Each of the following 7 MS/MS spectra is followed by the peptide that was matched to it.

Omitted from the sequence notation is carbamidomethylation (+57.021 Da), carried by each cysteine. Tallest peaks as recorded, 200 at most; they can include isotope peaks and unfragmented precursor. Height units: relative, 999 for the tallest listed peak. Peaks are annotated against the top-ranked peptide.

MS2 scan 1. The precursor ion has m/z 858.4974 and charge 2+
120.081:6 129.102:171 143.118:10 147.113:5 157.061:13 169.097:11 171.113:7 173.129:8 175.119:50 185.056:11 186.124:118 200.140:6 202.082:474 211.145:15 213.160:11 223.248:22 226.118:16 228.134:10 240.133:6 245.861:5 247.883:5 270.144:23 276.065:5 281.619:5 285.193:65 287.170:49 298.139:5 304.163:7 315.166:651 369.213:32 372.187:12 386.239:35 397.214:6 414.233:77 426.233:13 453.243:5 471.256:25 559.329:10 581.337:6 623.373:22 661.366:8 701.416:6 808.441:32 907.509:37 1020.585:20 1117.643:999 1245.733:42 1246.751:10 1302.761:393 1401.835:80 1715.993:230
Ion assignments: 120.081 is immonium F, 175.119 is y(1), 185.056 is b(2)-NH3, 186.124 is int GK, 200.140 is int NL-CO, 202.082 is b(2), 211.145 is int PL, 213.160 is int LV, 228.134 is int NL, 285.193 is int VGK, 287.170 is a(3), 298.139 is b(3)-NH3, 304.163 is y(2), 315.166 is b(3), 386.239 is a(4), 414.233 is b(4), 453.243 is b(5)-H2O, 471.256 is b(5), 559.329 is y(9)²⁺, 581.337 is b(6)-H2O, 623.373 is y(10)²⁺, 661.366 is y(5), 701.416 is y(12)²⁺, 808.441 is y(6), 907.509 is y(7), 1020.585 is y(8), 1117.643 is y(9), 1245.733 is y(10), 1302.761 is y(11), 1401.835 is y(12), 1715.993 is p
Peptide: SNLVGKPLVFMLLER
ID confidence: 99%
Alternative assignments: none
Mods: none; Formula: C79H134N20O20S; Species: Nitrososphaera viennensis; Residues whose order the peaks leave open: S1-N2, M11-L13

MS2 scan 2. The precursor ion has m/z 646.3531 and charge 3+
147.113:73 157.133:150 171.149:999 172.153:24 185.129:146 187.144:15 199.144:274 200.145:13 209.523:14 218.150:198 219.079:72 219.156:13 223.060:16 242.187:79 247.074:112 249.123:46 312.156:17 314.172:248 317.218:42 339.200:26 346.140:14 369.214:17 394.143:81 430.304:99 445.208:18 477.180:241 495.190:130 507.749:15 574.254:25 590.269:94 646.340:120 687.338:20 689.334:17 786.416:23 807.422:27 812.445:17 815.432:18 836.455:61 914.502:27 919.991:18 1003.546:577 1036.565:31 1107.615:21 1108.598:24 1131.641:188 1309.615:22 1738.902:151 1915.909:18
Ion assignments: 147.113 is y(1), 171.149 is a(2), 172.153 is a(2)+i, 199.144 is b(2), 200.145 is b(2)+i, 218.150 is y(2), 219.079 is int DM-CO, 219.156 is y(2)+i, 242.187 is int IK, 247.074 is int DM, 249.123 is int FT, 312.156 is int PVD, 314.172 is b(3), 317.218 is y(3), 394.143 is int DMF, 430.304 is y(4), 445.208 is b(4), 495.190 is int DMFT, 574.254 is int PVDFD, 687.338 is int PVDFDL, 807.422 is y(7), 812.445 is y(14)²⁺, 1003.546 is y(9), 1131.641 is y(10), 1738.902 is y(15)
Peptide: VVDMFTIKPVDFDLVAK
ID confidence: 99%
Alternative assignments: none
Mods: none; Formula: C91H145N19O25S; Species: Nitrososphaera viennensis; Residues whose order the peaks leave open: F5-I7, P9-V10, D11-D13

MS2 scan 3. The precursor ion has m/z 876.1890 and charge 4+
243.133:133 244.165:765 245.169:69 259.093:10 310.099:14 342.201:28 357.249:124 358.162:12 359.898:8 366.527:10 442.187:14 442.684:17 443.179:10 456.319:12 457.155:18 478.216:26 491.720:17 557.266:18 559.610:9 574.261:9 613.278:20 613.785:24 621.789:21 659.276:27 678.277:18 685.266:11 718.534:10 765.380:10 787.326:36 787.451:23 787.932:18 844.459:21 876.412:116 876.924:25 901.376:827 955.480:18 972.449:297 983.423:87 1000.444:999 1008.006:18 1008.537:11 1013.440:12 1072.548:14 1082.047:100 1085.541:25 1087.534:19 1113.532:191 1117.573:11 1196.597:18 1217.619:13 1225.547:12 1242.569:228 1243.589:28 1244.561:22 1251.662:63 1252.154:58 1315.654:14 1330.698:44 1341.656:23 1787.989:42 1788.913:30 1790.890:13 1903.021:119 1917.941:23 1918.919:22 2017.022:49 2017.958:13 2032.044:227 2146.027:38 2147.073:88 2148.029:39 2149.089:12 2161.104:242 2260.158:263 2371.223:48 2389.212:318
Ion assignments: 243.133 is int IE, 244.165 is y(2), 245.169 is y(2)+i, 259.093 is int EE, 342.201 is int VIE, 357.249 is y(3), 358.162 is int EVE, 442.187 is b(9)-H2O²⁺, 442.684 is b(9)-NH3²⁺, 456.319 is y(4), 491.720 is b(10)-H2O²⁺, 557.266 is b(11)²⁺, 613.278 is b(12)-NH3²⁺, 613.785 is b(12)-NH3²⁺+i, 621.789 is b(12)²⁺, 659.276 is b(6), 787.326 is b(8), 901.376 is b(9), 972.449 is a(10), 983.423 is b(10)-NH3, 1000.444 is b(10), 1008.006 is y(18)-NH3²⁺, 1072.548 is y(19)-NH3²⁺, 1113.532 is b(11), 1225.547 is b(12)-NH3, 1242.569 is b(12), 1251.662 is y(22)²⁺, 1252.154 is y(22)²⁺+i, 1341.656 is b(13), 1787.989 is y(16), 1903.021 is y(17), 2032.044 is y(18), 2161.104 is y(19), 2260.158 is y(20), 2371.223 is y(21)-H2O, 2389.212 is y(21)
Peptide: TNDRGDAGNVIEVEEDTITLERGPTAEYVIPK
ID confidence: 90%
Alternative assignments: none
Mods: none; Formula: C149H241N41O56; Species: Nitrososphaera viennensis; Residues whose order the peaks leave open: T1-D6, A7-G8, T17-Y28, P31-K32

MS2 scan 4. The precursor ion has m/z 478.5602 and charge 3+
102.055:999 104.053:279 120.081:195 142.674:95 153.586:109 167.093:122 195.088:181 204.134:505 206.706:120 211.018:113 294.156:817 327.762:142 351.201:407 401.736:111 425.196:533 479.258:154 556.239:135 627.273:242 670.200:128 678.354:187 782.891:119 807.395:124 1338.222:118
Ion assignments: 102.055 is immonium E, 104.053 is immonium M, 120.081 is immonium F, 167.093 is a(2), 195.088 is b(2), 204.134 is y(2), 294.156 is b(3), 351.201 is y(3), 425.196 is b(4), 556.239 is b(5), 627.273 is b(6), 678.354 is y(6), 807.395 is y(7)
Peptide: GHVMMAEAQQFGK
ID confidence: 99%
Alternative assignments: none
Mods: none; Formula: C61H96N18O18S2; Species: Nitrososphaera viennensis; Residues whose order the peaks leave open: G1-H2, A8-Q10, G12-K13

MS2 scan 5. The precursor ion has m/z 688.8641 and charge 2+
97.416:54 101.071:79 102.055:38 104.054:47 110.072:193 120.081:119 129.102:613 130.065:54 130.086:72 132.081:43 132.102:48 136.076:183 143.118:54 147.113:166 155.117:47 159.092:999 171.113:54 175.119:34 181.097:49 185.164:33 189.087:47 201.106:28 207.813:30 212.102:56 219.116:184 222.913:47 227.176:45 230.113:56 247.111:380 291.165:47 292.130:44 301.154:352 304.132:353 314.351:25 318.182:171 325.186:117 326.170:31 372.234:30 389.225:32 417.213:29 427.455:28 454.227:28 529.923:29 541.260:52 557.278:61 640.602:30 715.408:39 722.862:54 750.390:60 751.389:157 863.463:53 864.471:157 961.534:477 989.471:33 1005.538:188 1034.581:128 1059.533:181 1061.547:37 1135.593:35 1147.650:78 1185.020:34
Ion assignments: 101.071 is immonium Q, 102.055 is immonium E, 132.102 is y(1), 136.076 is immonium Y, 159.092 is immonium W, 318.182 is y(2), 325.186 is int QPV, 541.260 is int PVQSE, 715.408 is b(6), 1059.533 is b(9)
Peptide: KVYQPVQSEWL
ID confidence: 90%
Alternative assignments: none
Mods: none; Formula: C65H97N15O18; Species: Nitrososphaera viennensis; Residues whose order the peaks leave open: K1-V6, Q7-E9

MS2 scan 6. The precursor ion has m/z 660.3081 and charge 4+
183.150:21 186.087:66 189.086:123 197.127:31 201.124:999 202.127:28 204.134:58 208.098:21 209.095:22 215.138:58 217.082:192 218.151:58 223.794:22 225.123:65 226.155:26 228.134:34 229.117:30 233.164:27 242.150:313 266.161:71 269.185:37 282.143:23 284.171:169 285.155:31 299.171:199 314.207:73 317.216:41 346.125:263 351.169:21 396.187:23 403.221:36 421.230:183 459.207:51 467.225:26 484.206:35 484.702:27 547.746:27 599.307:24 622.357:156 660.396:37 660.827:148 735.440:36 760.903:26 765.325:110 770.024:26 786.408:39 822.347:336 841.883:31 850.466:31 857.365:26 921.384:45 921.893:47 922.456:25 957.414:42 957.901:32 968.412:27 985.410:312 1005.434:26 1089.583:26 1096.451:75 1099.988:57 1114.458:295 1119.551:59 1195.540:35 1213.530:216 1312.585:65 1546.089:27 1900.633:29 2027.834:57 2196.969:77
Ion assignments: 186.087 is int QG, 201.124 is b(2), 202.127 is b(2)+i, 228.134 is int LN, 229.117 is int VE, 242.150 is int LQ, 266.161 is y(2)-H2O, 284.171 is y(2), 285.155 is int GLN, 299.171 is int LQG, 314.207 is b(3), 403.221 is y(3)-H2O, 421.230 is y(3), 484.206 is y(8)-H2O²⁺, 765.325 is y(6), 822.347 is y(7), 921.384 is y(15)²⁺, 921.893 is y(15)²⁺+i, 985.410 is y(8), 1096.451 is y(9)-H2O, 1114.458 is y(9), 1213.530 is y(10), 1312.585 is y(11), 2196.969 is y(19)
Peptide: SLLQGLNACTHMVVEYGDNDHHK
ID confidence: 99%
Alternative assignments: none
Mods: only the fixed ones; Formula: C111H172N34O37S2; Species: Nitrososphaera viennensis; Residues whose order the peaks leave open: S1-L2, G5-A8, C9-M12, D18-D20, H22-K23

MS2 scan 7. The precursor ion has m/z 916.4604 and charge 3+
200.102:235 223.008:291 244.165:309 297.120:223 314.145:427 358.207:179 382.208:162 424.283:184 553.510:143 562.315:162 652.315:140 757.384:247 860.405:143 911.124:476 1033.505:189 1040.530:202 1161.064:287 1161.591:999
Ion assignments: 200.102 is b(2), 244.165 is y(2), 297.120 is b(3)-NH3, 314.145 is b(3), 358.207 is y(3), 652.315 is b(7)-NH3, 757.384 is y(7), 860.405 is b(9)-NH3, 1033.505 is y(9), 1161.064 is y(21)²⁺, 1161.591 is y(10)
Peptide: QANIGNAHAITVCVHKEFGVQDNPK
ID confidence: 90%
Alternative assignments: none
Mods: only the fixed ones; Formula: C118H187N37O37S; Species: Nitrososphaera viennensis; Residues whose order the peaks leave open: Q1-A2, G5-H15, E17-F18, G19-D22, P24-K25

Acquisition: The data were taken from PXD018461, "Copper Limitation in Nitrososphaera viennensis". The sample was taken from Nitrososphaera viennensis EN76. Biomass filtered, bead-beating lysis, TRIzol protein extraction, methanol/acetone wash, in-solution Lys-C/trypsin digestion, desalting; 0.5 µg peptides on EASY-Spray C18, label-free DDA HCD on Q Exactive Plus. For digestion, trypsin was used. Data acquired on Q Exactive Plus. The peak lists were processed by MaxQuant, which moves fragments of known charge to their 1+ m/z.